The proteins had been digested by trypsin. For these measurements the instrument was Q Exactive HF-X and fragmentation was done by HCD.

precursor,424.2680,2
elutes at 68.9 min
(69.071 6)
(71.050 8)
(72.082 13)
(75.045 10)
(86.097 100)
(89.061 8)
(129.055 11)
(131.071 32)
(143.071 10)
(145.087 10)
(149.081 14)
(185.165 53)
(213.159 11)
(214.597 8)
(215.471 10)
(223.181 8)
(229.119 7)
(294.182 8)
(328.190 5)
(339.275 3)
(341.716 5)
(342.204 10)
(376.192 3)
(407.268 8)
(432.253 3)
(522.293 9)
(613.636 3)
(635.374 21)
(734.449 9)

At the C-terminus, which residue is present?
Lysine, written K.

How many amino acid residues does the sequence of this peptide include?
7 amino acid residues.

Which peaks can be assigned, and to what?
407.268 [y3], 734.449 [y6], 229.119 [b2], 342.204 [b3], 72.082 [immonium V], 86.097 [immonium L/I]

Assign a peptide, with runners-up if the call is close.
IDIVFLK
P(correct): 90%